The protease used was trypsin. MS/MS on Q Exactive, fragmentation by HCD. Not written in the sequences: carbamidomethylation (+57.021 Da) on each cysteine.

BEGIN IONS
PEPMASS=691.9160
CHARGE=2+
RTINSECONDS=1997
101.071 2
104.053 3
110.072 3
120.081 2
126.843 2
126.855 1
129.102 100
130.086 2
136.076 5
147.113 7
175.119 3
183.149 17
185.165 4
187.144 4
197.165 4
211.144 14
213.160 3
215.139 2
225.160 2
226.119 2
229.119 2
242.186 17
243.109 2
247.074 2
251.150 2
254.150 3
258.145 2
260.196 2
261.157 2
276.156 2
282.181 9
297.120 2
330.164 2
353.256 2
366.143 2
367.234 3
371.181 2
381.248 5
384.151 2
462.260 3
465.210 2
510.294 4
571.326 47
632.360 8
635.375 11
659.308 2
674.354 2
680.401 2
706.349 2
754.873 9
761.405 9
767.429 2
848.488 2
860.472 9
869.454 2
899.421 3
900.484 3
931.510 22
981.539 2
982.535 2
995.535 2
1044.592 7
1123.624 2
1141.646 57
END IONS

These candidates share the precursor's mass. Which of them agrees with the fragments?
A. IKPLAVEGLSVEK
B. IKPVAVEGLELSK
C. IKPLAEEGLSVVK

IKPLAVEGLSVEK, candidate A.

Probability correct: 99%
Assignments: 129.102 y(1)-18, 130.086 y(1)-17, 147.113 y(1), 183.149 internal-PL-28, 211.144 internal-PL, 225.160 b(2)-17, 229.119 internal-VE, 242.186 b(2), 258.145 y(2)-18, 276.156 y(2), 282.181 internal-PLA, 367.234 b(7)-18^2+, 381.248 internal-PLAV, 462.260 y(4), 510.294 internal-PLAVE, 571.326 y(11)^2+, 632.360 y(6), 635.375 y(12)^2+, 761.405 y(7), 860.472 y(8), 931.510 y(9), 1044.592 y(10), 1141.646 y(11)